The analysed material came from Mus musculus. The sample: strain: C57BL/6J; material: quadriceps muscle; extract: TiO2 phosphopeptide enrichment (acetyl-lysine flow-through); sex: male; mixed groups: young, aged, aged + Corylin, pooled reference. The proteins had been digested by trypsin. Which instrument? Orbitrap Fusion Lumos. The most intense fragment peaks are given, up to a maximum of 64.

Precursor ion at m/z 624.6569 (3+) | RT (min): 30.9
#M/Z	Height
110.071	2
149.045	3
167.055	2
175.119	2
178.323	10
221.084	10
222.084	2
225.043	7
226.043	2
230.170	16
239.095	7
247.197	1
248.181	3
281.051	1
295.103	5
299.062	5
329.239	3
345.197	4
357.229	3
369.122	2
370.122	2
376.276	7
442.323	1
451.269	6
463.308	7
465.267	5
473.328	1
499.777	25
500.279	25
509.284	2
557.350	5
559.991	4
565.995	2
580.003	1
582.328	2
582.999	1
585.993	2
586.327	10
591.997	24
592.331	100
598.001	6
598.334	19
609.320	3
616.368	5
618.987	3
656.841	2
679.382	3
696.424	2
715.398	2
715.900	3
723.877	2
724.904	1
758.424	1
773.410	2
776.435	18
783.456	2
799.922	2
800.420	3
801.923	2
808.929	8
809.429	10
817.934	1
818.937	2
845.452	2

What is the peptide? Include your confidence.
[+229.1629]-VLDRSES[+79.9663]PSESK[+229.1629]
Confidence: high

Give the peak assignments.
230.17 is cleaved tag | 329.24 is b(1) | 357.23 is b(4)²⁺ | 376.28 is y(1) | 442.32 is b(2) | 463.31 is y(2) | 465.27 is b(6)²⁺ | 499.78 is b(7)-H3PO4²⁺ | 500.28 is b(7)-H3PO4²⁺ iso1 | 557.35 is b(3) | 592.00 is parent-H3PO4³⁺ | 609.32 is y(9)-H3PO4²⁺ | 679.38 is y(4) | 696.42 is b(4)-NH3 | 758.42 is y(5)-H2O | 776.44 is y(5) | 783.46 is b(5)-NH3 | 845.45 is y(6)-H3PO4

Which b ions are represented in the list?
b1, b2, b3, b4 and b6.

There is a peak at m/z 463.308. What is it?
m/z: 463.308 | Ion: y(2) | Description: the last 2 residues (SK), charge 1+

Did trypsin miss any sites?
It contains 1, located after R4.